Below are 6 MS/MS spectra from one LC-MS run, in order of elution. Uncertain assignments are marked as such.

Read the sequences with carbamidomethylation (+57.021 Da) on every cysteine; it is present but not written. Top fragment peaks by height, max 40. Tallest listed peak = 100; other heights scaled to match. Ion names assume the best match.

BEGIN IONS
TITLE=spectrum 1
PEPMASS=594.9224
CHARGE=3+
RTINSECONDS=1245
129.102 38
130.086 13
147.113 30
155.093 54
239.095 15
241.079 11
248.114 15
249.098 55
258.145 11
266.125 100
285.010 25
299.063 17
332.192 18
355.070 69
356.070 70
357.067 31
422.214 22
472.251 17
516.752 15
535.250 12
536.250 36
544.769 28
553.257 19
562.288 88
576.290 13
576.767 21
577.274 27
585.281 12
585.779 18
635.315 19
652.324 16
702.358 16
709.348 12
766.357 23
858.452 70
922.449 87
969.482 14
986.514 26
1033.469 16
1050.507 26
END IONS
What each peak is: 129.102 y1-H2O, 147.113 y1, 130.086 y1-NH3, 535.250 y4, 241.079 b2-NH3, 258.145 y2-NH3
First choice: QEEEM(+15.99)QAKEEEMQK
Certainty: 0.40
Other possibilities: QEEEMQAKEEEM(+15.99)QK [0.20]

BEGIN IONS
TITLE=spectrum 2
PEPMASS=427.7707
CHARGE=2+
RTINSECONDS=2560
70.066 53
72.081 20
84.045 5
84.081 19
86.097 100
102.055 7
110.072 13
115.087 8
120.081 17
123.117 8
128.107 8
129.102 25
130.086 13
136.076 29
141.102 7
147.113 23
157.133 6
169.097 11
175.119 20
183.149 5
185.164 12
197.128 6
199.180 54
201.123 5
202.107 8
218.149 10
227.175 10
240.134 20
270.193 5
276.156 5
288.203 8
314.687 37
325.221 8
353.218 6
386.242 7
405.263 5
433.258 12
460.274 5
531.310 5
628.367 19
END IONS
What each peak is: 86.097 imm. L/I, 199.180 a2, 70.066 imm. P, 314.687 y6(2+), 129.102 y1-H2O, 147.113 y1, 240.134 PAA internal, 84.081 imm. K-NH3, 628.367 y6, 130.086 y1-NH3, 169.097 PA internal, 227.175 b2, 141.102 PA-CO internal, 102.055 imm. E, 353.218 IPAA internal, 460.274 y4, 276.156 y2, 531.310 y5, 84.045 imm. E-H2O
First choice: LIPAAIEK
Certainty: 0.99
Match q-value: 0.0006
Residues whose order the peaks leave open: A5-I6

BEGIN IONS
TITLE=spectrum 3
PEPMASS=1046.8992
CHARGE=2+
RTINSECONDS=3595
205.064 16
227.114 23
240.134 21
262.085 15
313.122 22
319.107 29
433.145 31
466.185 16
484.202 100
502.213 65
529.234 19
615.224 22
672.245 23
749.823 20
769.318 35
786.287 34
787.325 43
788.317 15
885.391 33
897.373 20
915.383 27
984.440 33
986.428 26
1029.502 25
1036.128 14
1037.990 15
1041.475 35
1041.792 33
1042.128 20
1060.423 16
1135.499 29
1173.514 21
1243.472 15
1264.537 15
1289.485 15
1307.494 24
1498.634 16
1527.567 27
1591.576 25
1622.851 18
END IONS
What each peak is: 484.202 b4-H2O, 502.213 b4, 787.325 b7, 769.318 b7-H2O, 786.287 y9, 319.107 GGGM(+15.99) internal, 915.383 b9, 1591.576 y18, 1307.494 b13, 672.245 y7, 615.224 y6, 313.122 y2, 897.373 b9-H2O, 205.064 M(+15.99)G internal, 262.085 M(+15.99)GG internal, 1289.485 b13-H2O
First choice: EEKDPGMGAM(+15.99)GGMGGGMGGGM(+15.99)F
Certainty: 0.60
Other possibilities: EEKDPGMGAM(+15.99)GGMGGGM(+15.99)GGGMF [0.15]; EEKDPGMGAMGGM(+15.99)GGGMGGGM(+15.99)F [0.10]

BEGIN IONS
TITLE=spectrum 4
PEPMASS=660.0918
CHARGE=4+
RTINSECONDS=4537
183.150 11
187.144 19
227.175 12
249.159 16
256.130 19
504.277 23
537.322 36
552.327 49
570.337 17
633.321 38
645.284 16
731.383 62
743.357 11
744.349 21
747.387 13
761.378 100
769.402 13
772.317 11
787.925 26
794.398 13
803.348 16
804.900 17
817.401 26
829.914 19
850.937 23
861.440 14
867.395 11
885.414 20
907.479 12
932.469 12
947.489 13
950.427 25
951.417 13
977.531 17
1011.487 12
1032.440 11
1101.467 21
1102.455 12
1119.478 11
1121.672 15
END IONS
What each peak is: 731.383 b13(2+), 787.925 b14(2+), 950.427 y8, 977.531 b8, 803.348 y7, 645.284 y5
First choice: RVGLVEWHPTTANILFSAGYDYK
Certainty: 0.90
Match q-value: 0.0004
Residues whose order the peaks leave open: R1-H8, P9-N13, S17-A18, G19-K23

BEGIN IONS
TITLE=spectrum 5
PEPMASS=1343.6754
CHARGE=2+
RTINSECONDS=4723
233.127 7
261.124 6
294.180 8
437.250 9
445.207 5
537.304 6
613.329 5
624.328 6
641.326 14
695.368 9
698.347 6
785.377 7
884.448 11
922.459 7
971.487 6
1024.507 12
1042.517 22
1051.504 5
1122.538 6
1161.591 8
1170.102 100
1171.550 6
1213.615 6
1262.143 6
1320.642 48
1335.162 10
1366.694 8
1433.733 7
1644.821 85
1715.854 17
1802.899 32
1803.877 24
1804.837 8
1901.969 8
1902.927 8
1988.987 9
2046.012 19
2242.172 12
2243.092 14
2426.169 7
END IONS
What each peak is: 1170.102 y22(2+), 1644.821 y14, 1320.642 y11, 1802.899 y16, 1042.517 b11, 2046.012 y19, 1715.854 y15, 641.326 b6, 1024.507 b11-H2O, 884.448 b9, 1335.162 precursor-NH3(2+), 1988.987 y18, 437.250 y3, 1901.969 y17, 1161.591 y22-NH3(2+), 294.180 PPV internal, 1366.694 b14, 922.459 y7, 1433.733 y12, 785.377 b8, 233.127 a2, 261.124 b2, 971.487 b10, 537.304 PPVGSV internal, 1213.615 y23(2+), 698.347 b7, 1262.143 y24(2+), 1122.538 y9, 1051.504 y8, 445.207 b4, 613.329 a6
First choice: YPSPPVGSVSAPNLPTAEENLEYVR
Certainty: 0.99
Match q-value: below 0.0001
Residues whose order the peaks leave open: P5-V6, P12-N13, P15-T16, E19-E22, Y23-R25

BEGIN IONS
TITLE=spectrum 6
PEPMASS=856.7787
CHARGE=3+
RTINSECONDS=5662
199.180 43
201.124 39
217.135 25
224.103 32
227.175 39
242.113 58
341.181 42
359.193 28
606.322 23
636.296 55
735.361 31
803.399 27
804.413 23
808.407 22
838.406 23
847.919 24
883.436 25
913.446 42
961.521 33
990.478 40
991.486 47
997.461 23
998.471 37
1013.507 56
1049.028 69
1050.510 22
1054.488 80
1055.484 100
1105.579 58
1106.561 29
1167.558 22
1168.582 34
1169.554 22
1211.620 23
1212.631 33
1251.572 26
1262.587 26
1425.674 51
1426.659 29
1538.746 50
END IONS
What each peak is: 1049.028 y18(2+), 242.113 b3-H2O, 1105.579 y19(2+), 1013.507 y17(2+), 1425.674 y11, 1538.746 y12, 913.446 y15(2+), 341.181 b4-H2O, 359.193 b4, 1262.587 y10
First choice: GTTVIASLTSVLYDDKEFLNPER
Certainty: 0.90
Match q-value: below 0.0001
Residues whose order the peaks leave open: G1-V4, S7-L8, T9-V11, D14-R23

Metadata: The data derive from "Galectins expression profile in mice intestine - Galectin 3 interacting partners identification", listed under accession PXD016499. In terms of species, the sample is from Mus musculus. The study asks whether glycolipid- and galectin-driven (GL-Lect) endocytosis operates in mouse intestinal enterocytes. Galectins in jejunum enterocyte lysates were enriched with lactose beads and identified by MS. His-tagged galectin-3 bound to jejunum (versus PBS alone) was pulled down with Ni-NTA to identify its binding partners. Recorded for this sample: strain: C57BL/6; material: jejunum enterocytes. The sample was digested using trypsin. Peptide fragmentation: HCD.